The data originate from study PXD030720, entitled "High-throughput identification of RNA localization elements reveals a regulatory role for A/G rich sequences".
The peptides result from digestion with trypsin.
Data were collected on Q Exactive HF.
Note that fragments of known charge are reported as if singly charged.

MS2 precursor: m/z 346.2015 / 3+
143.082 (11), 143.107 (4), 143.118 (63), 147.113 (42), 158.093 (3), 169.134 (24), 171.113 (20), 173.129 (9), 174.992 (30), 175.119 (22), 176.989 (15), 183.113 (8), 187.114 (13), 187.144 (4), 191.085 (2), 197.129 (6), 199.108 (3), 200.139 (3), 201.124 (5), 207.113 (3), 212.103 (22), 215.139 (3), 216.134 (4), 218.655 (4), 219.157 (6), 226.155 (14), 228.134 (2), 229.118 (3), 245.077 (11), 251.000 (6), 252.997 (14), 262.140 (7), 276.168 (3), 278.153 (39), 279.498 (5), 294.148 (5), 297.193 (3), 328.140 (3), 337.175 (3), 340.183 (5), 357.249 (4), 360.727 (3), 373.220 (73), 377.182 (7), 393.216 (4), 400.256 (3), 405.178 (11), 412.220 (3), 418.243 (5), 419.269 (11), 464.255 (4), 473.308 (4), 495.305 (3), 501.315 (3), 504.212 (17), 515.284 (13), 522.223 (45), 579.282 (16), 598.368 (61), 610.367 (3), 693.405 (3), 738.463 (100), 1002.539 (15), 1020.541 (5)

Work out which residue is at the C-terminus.
The residue is arginine (R).

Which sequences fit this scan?
1. NPNIPKPTR (99%)

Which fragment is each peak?
175.12 -> y1, 276.17 -> y2, 373.22 -> y3, 187.11 -> y3++, 501.32 -> y4, 598.37 -> y5, 212.10 -> b2, 158.09 -> y1-NH3

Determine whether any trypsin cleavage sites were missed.
Zero.